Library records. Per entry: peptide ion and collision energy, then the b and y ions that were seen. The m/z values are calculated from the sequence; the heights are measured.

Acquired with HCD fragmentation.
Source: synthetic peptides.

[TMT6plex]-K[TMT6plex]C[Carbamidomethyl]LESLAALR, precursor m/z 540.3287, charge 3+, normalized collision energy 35
Masse 175.119, Int. 83 [y1]
Masse 288.203, Int. 13 [y2]
Masse 294.218, Int. 14 [b1^2]
Masse 359.240, Int. 4 [y3]
Masse 374.233, Int. 20 [b2^2]
Masse 430.277, Int. 12 [y4]
Masse 430.775, Int. 15 [b3^2]
Masse 495.296, Int. 41 [b4^2]
Masse 538.812, Int. 49 [b5^2]
Masse 543.361, Int. 6 [y5]
Masse 595.354, Int. 52 [b6^2]
Masse 630.393, Int. 31 [y6]
Masse 630.873, Int. 100 [b7^2]
Masse 666.391, Int. 95 [b8^2]
Masse 722.934, Int. 19 [b9^2]
Masse 759.436, Int. 13 [y7]
Masse 872.520, Int. 4 [y8]
Masse 1032.551, Int. 8 [y9]

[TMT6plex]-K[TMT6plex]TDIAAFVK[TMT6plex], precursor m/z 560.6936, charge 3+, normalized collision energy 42
Masse 294.218, Int. 2 [b1^2]
Masse 344.742, Int. 2 [b2^2]
Masse 376.276, Int. 25 [y1]
Masse 402.255, Int. 100 [b3^2]
Masse 458.797, Int. 12 [b4^2]
Masse 475.344, Int. 16 [y2]
Masse 494.316, Int. 25 [b5^2]
Masse 529.834, Int. 22 [b6^2]
Masse 587.428, Int. 3 [b1]
Masse 603.368, Int. 7 [b7^2]
Masse 622.413, Int. 12 [y3]
Masse 652.903, Int. 1 [b8^2]
Masse 693.450, Int. 11 [y4]
Masse 764.487, Int. 9 [y5]
Masse 803.503, Int. 10 [b3]
Masse 877.571, Int. 7 [y6]
Masse 916.587, Int. 3 [b4]
Masse 987.624, Int. 5 [b5]
Masse 992.598, Int. 1 [y7]
Masse 1058.661, Int. 5 [b6]
Masse 1093.646, Int. 2 [y8]
Masse 1205.729, Int. 3 [b7]

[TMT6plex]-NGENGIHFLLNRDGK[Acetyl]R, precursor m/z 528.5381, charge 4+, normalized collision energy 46
Masse 175.119, Int. 48 [y1]
Masse 337.191, Int. 2 [y5^2]
Masse 344.213, Int. 29 [b1]
Masse 345.224, Int. 5 [y2]
Masse 394.212, Int. 4 [y6^2]
Masse 401.235, Int. 41 [b2]
Masse 402.246, Int. 72 [y3]
Masse 433.242, Int. 6 [y10^3]
Masse 450.754, Int. 9 [y7^2]
Masse 476.246, Int. 12 [b7^2]
Masse 507.296, Int. 30 [y8^2]
Masse 517.273, Int. 17 [y4]
Masse 530.277, Int. 75 [b3]
Masse 549.780, Int. 3 [b8^2]
Masse 580.830, Int. 59 [y9^2]
Masse 644.320, Int. 57 [b4]
Masse 649.360, Int. 19 [y10^2]
Masse 701.342, Int. 100 [b5]
Masse 734.413, Int. 2 [y12^2]
Masse 787.417, Int. 11 [y6]
Masse 814.426, Int. 22 [b6]
Masse 884.466, Int. 10 [y15^2]

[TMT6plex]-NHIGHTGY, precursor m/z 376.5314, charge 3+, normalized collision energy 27
Masse 182.081, Int. 58 [y1]
Masse 239.103, Int. 28 [y2]
Masse 241.140, Int. 21 [b2^2]
Masse 297.682, Int. 5 [b3^2]
Masse 326.192, Int. 7 [b4^2]
Masse 340.150, Int. 7 [y3]
Masse 344.213, Int. 52 [b1]
Masse 394.722, Int. 44 [b5^2]
Masse 445.246, Int. 9 [b6^2]
Masse 473.756, Int. 46 [b7^2]
Masse 481.272, Int. 100 [b2]
Masse 534.231, Int. 31 [y5]
Masse 594.356, Int. 34 [b3]
Masse 647.315, Int. 14 [y6]
Masse 651.378, Int. 46 [b4]